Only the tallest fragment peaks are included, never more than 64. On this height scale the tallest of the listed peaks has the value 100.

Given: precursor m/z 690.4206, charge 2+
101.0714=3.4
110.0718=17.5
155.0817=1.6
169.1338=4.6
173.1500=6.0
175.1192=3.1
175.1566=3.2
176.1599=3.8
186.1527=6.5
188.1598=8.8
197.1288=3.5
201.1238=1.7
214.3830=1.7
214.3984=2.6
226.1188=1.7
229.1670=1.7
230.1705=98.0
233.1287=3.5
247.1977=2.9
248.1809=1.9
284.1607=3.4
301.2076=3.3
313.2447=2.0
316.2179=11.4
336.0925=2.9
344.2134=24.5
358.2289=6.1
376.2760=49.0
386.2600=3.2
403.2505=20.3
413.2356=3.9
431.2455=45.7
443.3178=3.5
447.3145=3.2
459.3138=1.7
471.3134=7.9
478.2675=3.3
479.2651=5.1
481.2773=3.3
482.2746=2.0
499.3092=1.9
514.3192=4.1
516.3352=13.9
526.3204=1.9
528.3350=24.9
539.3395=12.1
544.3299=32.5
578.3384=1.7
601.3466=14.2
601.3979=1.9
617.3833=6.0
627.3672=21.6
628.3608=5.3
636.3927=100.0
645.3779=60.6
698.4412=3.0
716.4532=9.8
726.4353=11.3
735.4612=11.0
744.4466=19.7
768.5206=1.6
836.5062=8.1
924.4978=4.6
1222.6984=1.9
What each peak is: {"376.2760": "y1 +K(tmt)", "539.3395": "y2 +Y", "636.3927": "y3 +P", "735.4612": "y4 +V", "836.5062": "y5 +T", "344.2134": "b1 +(tmt)-N", "431.2455": "b2 +S", "544.3299": "b3 +I", "645.3779": "b4 +T", "744.4466": "b5 +V", "413.2356": "b2-H2O", "526.3204": "b3-H2O", "627.3672": "b4-H2O", "726.4353": "b5-H2O", "316.2179": "a1", "403.2505": "a2", "516.3352": "a3", "617.3833": "a4", "716.4532": "a5", "169.1338": "int(VP-CO)", "197.1288": "int(VP)", "201.1238": "int(SI)", "230.1705": "cleaved tag"}
Match: (tmt)-NSITVPYK(tmt) [99%]
Theoretical neutral mass: 1378.8226 Da; Matched intensity: 75%; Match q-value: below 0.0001; Protein match: Transcriptional activator protein Pur-alpha (Pura, P42669); Residues: 254-261; Taxon: Mus musculus

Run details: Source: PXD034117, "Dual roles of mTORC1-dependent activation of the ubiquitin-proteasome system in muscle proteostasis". The analysed material came from Mus musculus. Recorded for this sample: material: skeletal muscle. The proteins were cleaved with trypsin. The data come from Q Exactive HF.